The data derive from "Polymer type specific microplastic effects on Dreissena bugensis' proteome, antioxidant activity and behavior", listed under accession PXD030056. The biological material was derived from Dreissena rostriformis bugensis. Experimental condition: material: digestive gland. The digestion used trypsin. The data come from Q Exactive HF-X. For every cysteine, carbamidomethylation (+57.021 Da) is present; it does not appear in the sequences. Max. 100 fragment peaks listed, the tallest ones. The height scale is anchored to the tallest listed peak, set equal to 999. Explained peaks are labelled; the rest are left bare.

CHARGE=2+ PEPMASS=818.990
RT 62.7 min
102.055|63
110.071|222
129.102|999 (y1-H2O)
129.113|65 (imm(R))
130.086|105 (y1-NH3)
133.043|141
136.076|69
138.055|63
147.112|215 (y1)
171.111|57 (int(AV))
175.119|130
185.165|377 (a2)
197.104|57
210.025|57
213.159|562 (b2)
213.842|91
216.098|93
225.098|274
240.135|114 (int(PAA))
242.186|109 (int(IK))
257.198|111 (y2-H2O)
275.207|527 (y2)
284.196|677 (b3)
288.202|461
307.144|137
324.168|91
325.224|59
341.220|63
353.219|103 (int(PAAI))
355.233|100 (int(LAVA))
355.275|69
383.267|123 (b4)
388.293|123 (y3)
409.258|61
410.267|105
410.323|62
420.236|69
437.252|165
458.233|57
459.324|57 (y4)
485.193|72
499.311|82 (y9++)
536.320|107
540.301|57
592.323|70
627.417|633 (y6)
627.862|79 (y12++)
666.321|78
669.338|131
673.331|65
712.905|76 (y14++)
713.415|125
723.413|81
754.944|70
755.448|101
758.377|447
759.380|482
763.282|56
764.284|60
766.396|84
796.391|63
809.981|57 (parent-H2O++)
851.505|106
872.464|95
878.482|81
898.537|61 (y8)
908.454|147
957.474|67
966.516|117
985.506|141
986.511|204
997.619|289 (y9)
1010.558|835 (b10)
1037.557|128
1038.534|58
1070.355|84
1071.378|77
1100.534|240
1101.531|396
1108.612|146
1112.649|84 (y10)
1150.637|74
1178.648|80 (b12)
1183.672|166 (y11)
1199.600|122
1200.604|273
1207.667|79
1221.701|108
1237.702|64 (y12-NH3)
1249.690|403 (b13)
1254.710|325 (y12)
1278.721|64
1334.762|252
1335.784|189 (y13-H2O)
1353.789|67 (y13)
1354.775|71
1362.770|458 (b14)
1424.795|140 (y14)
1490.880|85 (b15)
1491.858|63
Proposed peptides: {"VLAVAADVRDPAAIKK": "99%"}
Modified residues: none | Molecular formula: C73H129N21O21 | Calculated monoisotopic mass: 1635.9672 Da | Intensity explained: 52% | Bonds covered: 12 of 15 | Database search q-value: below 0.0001 | Measured neutral mass: 1635.965 Da